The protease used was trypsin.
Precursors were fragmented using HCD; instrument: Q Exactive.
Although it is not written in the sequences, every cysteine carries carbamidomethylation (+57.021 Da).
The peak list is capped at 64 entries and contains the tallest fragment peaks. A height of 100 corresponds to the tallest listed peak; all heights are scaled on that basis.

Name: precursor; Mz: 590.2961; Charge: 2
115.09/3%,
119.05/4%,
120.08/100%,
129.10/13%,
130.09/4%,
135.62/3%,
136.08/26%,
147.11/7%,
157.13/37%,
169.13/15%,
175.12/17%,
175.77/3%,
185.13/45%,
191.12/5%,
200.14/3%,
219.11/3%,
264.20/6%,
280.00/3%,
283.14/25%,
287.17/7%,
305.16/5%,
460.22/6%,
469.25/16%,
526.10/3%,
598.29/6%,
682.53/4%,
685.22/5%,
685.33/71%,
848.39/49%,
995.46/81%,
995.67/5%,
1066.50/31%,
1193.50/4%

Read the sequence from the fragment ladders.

Taking the precursor at m/z 590.2961 with its charge of 2+, we get a neutral mass of 1178.578 Da.

For the y series, read from the C-terminus and start from water plus a proton (19.018):
y1 175.12: +156.10 = R
y3 469.25: +294.13 = a gap consistent with F + F
y4 598.29: +129.04 = E
y5 685.33: +87.04 = S
y6 848.39: +163.06 = Y
y7 995.46: +147.07 = F
y8 1066.50: +71.04 = A
Taking the last y ion from MH+ leaves 113.08 = L/I

So far the sequence reads LAFYSE[294.13]R, with masses in place of the unread parts. I and L are not distinguished.

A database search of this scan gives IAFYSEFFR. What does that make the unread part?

- FF: calculated 294.137, observed 294.13
The whole peptide comes to 1178.576 Da, against 1178.578 measured.

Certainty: almost certain, 99%
Fragment matches:
- 175.12: y1 +R
- 469.25: y3 +FF
- 598.29: y4 +E
- 685.33: y5 +S
- 848.39: y6 +Y
- 995.46: y7 +F
- 1066.50: y8 +A
- 185.13: b2 +IA
- 305.16: y2-NH3
- 157.13: a2
- 191.12: internal-AF-CO
- 219.11: internal-AF
- 120.08: immonium F
- 136.08: immonium Y